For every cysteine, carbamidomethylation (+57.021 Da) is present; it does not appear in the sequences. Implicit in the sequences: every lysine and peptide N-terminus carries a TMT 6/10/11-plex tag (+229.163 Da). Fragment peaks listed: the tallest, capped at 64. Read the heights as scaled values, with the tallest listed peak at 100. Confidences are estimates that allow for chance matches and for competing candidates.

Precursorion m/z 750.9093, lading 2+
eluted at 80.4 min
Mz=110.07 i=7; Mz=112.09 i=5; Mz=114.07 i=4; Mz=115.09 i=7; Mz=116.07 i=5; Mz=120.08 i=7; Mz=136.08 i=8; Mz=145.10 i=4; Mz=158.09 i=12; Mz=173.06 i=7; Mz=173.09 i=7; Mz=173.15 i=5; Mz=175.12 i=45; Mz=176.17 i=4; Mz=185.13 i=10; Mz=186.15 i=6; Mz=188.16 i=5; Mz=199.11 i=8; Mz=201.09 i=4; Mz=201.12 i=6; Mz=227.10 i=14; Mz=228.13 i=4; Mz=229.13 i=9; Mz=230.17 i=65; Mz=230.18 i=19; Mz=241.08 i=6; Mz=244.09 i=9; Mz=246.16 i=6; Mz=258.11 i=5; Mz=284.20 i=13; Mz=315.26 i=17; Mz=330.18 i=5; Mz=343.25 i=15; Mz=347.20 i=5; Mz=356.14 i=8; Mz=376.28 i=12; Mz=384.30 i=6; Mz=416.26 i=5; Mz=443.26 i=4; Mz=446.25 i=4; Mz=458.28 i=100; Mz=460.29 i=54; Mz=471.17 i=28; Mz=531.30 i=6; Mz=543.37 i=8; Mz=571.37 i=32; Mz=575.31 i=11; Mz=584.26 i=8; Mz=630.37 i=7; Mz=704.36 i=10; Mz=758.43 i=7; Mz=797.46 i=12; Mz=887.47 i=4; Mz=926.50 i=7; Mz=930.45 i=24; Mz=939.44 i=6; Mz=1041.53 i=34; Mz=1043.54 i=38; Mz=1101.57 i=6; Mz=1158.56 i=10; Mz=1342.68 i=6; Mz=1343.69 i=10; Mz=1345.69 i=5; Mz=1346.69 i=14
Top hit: LDLPEEDITAR
Confidence: 0.99
Bond coverage: 9 of 10
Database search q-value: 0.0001
Protein's organism: Homo sapiens
Order not fixed by the main ion series: P4-E5
Fragment ions:
Mz=110.07 i=7 label=?; Mz=112.09 i=5 label=imm(R-NH3); Mz=114.07 i=4 label=?; Mz=115.09 i=7 label=?; Mz=116.07 i=5 label=?; Mz=120.08 i=7 label=?; Mz=136.08 i=8 label=?; Mz=145.10 i=4 label=internal-TA-CO; Mz=158.09 i=12 label=y1-NH3; Mz=173.06 i=7 label=?; Mz=173.09 i=7 label=internal-TA; Mz=173.15 i=5 label=?; Mz=175.12 i=45 label=y1; Mz=176.17 i=4 label=?; Mz=185.13 i=10 label=?; Mz=186.15 i=6 label=?; Mz=188.16 i=5 label=?; Mz=199.11 i=8 label=internal-PE-CO; Mz=201.09 i=4 label=?; Mz=201.12 i=6 label=?; Mz=227.10 i=14 label=internal-PE; Mz=228.13 i=4 label=?; Mz=229.13 i=9 label=y2-NH3; Mz=230.17 i=65 label=tag ion; Mz=230.18 i=19 label=?; Mz=241.08 i=6 label=?; Mz=244.09 i=9 label=?; Mz=246.16 i=6 label=y2; Mz=258.11 i=5 label=?; Mz=284.20 i=13 label=?; Mz=315.26 i=17 label=a1; Mz=330.18 i=5 label=y3-NH3; Mz=343.25 i=15 label=b1; Mz=347.20 i=5 label=y3; Mz=356.14 i=8 label=internal-PEE; Mz=376.28 i=12 label=?; Mz=384.30 i=6 label=?; Mz=416.26 i=5 label=?; Mz=443.26 i=4 label=y4-NH3; Mz=446.25 i=4 label=?; Mz=458.28 i=100 label=b2; Mz=460.29 i=54 label=y4; Mz=471.17 i=28 label=internal-PEED; Mz=531.30 i=6 label=?; Mz=543.37 i=8 label=a3; Mz=571.37 i=32 label=b3; Mz=575.31 i=11 label=y5; Mz=584.26 i=8 label=internal-PEEDI; Mz=630.37 i=7 label=?; Mz=704.36 i=10 label=y6; Mz=758.43 i=7 label=?; Mz=797.46 i=12 label=b5; Mz=887.47 i=4 label=?; Mz=926.50 i=7 label=b6; Mz=930.45 i=24 label=y8; Mz=939.44 i=6 label=?; Mz=1041.53 i=34 label=b7; Mz=1043.54 i=38 label=y9; Mz=1101.57 i=6 label=?; Mz=1158.56 i=10 label=y10; Mz=1342.68 i=6 label=?; Mz=1343.69 i=10 label=?; Mz=1345.69 i=5 label=?; Mz=1346.69 i=14 label=?

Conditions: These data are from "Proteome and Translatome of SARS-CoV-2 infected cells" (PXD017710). The biological material was derived from Homo sapiens. Protease for the digest: trypsin. Run on Q Exactive HF, fragmented with HCD.